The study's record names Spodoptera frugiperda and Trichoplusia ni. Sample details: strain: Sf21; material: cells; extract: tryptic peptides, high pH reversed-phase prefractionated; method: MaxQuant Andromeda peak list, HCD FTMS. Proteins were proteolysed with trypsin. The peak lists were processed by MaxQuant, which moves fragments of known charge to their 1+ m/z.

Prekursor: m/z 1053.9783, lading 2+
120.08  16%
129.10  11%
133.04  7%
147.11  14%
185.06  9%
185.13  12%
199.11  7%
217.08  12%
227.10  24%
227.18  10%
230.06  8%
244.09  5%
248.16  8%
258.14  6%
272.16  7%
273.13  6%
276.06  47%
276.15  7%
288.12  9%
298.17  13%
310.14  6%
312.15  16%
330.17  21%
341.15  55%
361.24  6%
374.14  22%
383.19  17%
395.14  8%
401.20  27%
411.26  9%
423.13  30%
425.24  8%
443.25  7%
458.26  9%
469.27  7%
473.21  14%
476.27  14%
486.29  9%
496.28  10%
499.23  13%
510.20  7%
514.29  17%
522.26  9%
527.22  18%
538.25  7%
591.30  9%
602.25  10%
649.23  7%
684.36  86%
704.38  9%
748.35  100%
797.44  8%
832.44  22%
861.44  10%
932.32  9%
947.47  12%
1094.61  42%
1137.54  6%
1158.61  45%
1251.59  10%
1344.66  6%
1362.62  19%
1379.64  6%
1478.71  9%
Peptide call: C(cam)DFPENWPSLIPEM(ox)VEK (0.99)
Mods: carbamidomethylation on C1 and oxidation on M14 | Chemical formula: C94H139N21O30S2 | Precursor error: -0.8 ppm | Explained intensity: 59% | Bonds covered: 9 of 16 | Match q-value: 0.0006 | Neutral mass: 2105.942 Da | Order not shown by the fragments: C1-D2, P4-E5, N6-W7, P8-L10, P12-E13, M14-V15
Peak annotations:
147.11  y1
276.15  y2
522.26  y4
748.35  y6
861.44  y7
1158.61  y10
276.06  b2
423.13  b3
649.23  b5
129.10  y1-H2O
258.14  y2-H2O
458.26  y4-CH4SO
684.36  y6-CH4SO
797.44  y7-CH4SO
1094.61  y10-CH4SO
932.32  b7-NH3
133.04  a1
395.14  a3
298.17  int PSL
341.15  int PEN
374.14  int PEM(ox)
411.26  int PSLI
473.21  int PEM(ox)V
527.22  int PENW
602.25  int PEM(ox)VE
120.08  immonium F